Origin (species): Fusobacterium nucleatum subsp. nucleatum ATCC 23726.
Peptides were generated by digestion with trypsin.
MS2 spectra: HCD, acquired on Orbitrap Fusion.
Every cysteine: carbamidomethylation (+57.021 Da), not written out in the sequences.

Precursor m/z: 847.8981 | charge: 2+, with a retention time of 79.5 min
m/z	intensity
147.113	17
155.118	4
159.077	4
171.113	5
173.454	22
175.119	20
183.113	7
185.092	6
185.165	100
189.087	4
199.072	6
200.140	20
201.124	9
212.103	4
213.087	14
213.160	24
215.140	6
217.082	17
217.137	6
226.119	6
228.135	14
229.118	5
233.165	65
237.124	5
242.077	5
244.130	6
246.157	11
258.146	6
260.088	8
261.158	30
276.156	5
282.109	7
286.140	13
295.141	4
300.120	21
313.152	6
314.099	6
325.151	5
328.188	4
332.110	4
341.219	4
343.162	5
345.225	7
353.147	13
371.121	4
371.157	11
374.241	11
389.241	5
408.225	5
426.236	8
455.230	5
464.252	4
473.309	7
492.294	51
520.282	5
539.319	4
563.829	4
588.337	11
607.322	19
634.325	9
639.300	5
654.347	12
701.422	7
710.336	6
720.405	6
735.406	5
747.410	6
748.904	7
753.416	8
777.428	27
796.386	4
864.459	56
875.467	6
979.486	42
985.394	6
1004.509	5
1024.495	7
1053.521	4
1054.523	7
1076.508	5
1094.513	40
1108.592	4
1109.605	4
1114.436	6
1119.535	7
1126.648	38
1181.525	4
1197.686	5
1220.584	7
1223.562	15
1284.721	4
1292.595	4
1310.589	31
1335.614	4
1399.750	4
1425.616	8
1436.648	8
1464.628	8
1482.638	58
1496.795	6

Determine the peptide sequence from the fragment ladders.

Given a precursor m/z of 847.8981 and a charge of 2+, the neutral mass equals 1693.782 Da.

y series from the C-terminal end, starting value H2O + H+ (19.018):
y1 175.119: +156.101 = R
y2 246.157: +71.038 = A
y3 345.225: +99.068 = V
y4 492.294: +147.069 = F
y5 607.322: +115.028 = D
y6 720.405: +113.083 = L/I
y7 777.428: +57.023 = G
y8 864.459: +87.031 = S
y9 979.486: +115.027 = D
y10 1094.513: +115.027 = D
y11 1223.562: +129.049 = E
y12 1310.589: +87.027 = S
y13 1425.616: +115.027 = D
y14 1482.638: +57.022 = G
From the last y ion up to MH+: 212.15 = a gap, perhaps L/I + V

Together the steps give {212.15}GDSEDDSGLDFVAR, with each open stretch written as its mass. Read L as L or I.

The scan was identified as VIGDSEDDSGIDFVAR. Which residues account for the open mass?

212.15 Da is VI, whose residues add up to 212.152.
Peptide mass: 1693.780 Da (calculated).

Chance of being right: 99%
Annotation: {"y1": 175.12, "y2": 246.16, "y3": 345.23, "y4": 492.29, "y5": 607.32, "y6": 720.41, "y7": 777.43, "y8": 864.46, "y9": 979.49, "y10": 1094.51, "y11": 1223.56, "y12": 1310.59, "y13": 1425.62, "y14": 1482.64, "b2": 213.16, "y10-H2O": 1076.51, "y14-H2O": 1464.63, "a2": 185.17, "int. IG": 171.11, "int. SE-CO": 189.09, "int. SE-H2O": 199.07, "int. ID-CO": 201.12, "int. SE": 217.08, "int. ID": 229.12, "int. GDS-H2O": 242.08, "int. SGI": 258.15, "int. GDS": 260.09, "int. IGD": 286.14, "int. DSE-H2O": 314.10, "int. DSE": 332.11}
Another precursor seems to contribute: FIGTYECDASEEFK, 2+, precursor 848.37. Ions: y1 147.11, b2 261.16, y5 639.30, y6 710.34, y8 985.39, y9 1114.44